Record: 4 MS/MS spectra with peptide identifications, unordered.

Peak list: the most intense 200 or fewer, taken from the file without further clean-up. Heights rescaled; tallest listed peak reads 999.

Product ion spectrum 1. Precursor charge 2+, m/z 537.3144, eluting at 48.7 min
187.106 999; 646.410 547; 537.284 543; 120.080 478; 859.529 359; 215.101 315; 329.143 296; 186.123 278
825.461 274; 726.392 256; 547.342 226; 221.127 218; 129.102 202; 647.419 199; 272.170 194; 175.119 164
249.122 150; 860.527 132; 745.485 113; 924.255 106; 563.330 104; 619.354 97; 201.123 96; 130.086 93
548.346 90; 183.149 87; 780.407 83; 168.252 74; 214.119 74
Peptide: DVNVVSSLLK
Estimated probability: 90%
Theoretical neutral mass: 1072.6128 Da
Explained intensity: 59%
Source protein: GTPase-activating protein pac-1 (pac-1, P34288)
Annotation: y1-H2O (129.10); y1-NH3 (130.09); int. VN-CO (186.12); a2 (187.11); int. SL (201.12); int. VN (214.12); b2 (215.10); b3 (329.14); y5 (547.34); y5 M+1 (548.35); y6 (646.41); y6 M+1 (647.42); y7 (745.49); y8 (859.53); y8 M+1 (860.53)

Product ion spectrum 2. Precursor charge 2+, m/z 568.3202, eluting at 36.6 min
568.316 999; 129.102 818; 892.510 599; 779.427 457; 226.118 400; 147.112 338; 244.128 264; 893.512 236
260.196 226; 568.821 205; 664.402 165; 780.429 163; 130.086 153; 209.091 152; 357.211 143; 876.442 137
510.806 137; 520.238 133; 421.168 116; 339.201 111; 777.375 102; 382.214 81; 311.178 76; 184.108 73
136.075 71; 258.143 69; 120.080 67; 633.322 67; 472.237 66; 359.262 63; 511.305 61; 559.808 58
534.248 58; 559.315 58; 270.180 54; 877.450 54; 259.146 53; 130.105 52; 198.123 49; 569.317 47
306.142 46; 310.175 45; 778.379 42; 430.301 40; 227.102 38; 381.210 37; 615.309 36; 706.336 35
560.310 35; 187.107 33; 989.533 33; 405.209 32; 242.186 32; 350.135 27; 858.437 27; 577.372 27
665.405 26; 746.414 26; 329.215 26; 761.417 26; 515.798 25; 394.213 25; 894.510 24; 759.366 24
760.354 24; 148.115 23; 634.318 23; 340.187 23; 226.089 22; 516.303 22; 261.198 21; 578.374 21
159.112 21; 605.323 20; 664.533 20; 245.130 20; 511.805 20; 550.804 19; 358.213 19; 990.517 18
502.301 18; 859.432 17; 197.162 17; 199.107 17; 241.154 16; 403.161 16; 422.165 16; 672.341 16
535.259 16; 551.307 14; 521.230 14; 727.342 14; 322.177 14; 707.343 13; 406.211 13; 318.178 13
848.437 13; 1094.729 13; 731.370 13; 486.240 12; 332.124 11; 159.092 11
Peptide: DKLDSFAVIK
Estimated probability: 99%
Theoretical neutral mass: 1134.6285 Da
Explained intensity: 82%
Source protein: Large ribosomal subunit protein uL23B (rpl-23A.2, Q20647)
Annotation: imm. F (120.08); y1-H2O (129.10); y1-NH3 (130.09); y1-H2O M+1 (130.11); y1 (147.11); y1 M+1 (148.12); b2-H2O (226.12); b2-NH3 (227.10); y2-H2O (242.19); b2 (244.13); b2 M+1 (245.13); y2 (260.20); y2 M+1 (261.20); int. SFA (306.14); int. FAV (318.18); a3 (329.22); int. DSF-H2O (332.12); b3-H2O (339.20); b3-NH3 (340.19); int. DSF (350.14); b3 (357.21); b3 M+1 (358.21); y3 (359.26); y7-H2O++ (381.21); int. SFAV (405.21); int. SFAV M+1 (406.21); int. DSFA (421.17); y4 (430.30); b4 (472.24); y9++ (510.81); y9++ M+1 (511.31); y9++ M+2 (511.81); prec-H2O++ (559.32); prec-NH3++ (559.81); prec-NH3++ M+1 (560.31); prec++ (568.32); prec++ M+1 (568.82); y5 (577.37); y5 M+1 (578.37); y6 (664.40); y6 M+1 (665.41); b6 (706.34); b6 M+1 (707.34); b7-H2O (759.37); b7-NH3 (760.35); y7-H2O (761.42); b7 (777.38); b7 M+1 (778.38); y7 (779.43); y7 M+1 (780.43); b8-H2O (858.44); b8-H2O M+1 (859.43); b8 (876.44); b8 M+1 (877.45); y8 (892.51); y8 M+1 (893.51); y8 M+2 (894.51); b9 (989.53)

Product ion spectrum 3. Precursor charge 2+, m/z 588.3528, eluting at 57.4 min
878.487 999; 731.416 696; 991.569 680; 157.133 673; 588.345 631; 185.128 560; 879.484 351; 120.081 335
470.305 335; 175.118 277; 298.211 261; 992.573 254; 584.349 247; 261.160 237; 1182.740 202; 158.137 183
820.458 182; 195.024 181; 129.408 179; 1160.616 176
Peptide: AILFFNPVVR
Estimated probability: 99%
Theoretical neutral mass: 1174.6863 Da
Explained intensity: 88%
Source protein: Nuclear hormone receptor family member nhr-69 (nhr-69, P91829)
Annotation: imm. F (120.08); a2 (157.13); a2 M+1 (158.14); y1 (175.12); b2 (185.13); int. LF (261.16); b3 (298.21); y4 (470.31); y5 (584.35); prec++ (588.35); y6 (731.42); y7 (878.49); y7 M+1 (879.48); y8 (991.57); y8 M+1 (992.57)

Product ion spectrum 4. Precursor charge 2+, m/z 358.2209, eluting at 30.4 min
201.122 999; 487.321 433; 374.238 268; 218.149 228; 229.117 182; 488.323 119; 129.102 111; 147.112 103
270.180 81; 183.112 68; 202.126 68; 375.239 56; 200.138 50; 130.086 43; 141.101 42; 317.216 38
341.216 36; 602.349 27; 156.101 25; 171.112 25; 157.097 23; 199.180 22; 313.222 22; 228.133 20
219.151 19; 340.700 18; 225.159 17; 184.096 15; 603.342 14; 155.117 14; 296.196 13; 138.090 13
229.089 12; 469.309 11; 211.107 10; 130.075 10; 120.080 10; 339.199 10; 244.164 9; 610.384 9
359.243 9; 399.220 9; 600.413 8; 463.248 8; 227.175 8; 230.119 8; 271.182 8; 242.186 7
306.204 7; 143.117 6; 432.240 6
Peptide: DLLGVAK
Estimated probability: 99%
Theoretical neutral mass: 714.4276 Da
Explained intensity: 88%
Annotation: y1-H2O (129.10); y1-NH3 (130.09); int. LG-CO (143.12); y1 (147.11); int. GV (157.10); int. LG (171.11); int. LL-CO (199.18); y2-H2O (200.14); a2 (201.12); a2 M+1 (202.13); b2-H2O (211.11); y2 (218.15); y2 M+1 (219.15); int. LL (227.18); int. GVA (228.13); b2 (229.12); b2 M+1 (230.12); y5++ (244.16); int. LGV (270.18); int. LGV M+1 (271.18); y3 (317.22); int. LGVA (341.22); y4 (374.24); y4 M+1 (375.24); b4 (399.22); y5 (487.32); y5 M+1 (488.32)

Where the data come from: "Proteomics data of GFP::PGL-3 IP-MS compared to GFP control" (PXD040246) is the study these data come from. Taxonomy: Caenorhabditis elegans. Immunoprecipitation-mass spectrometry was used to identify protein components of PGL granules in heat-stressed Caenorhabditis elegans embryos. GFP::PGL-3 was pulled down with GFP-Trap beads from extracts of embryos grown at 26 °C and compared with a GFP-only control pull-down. Peptides were generated by digestion with trypsin. Instrument used: Orbitrap Exploris 480. Fragmentation used: HCD.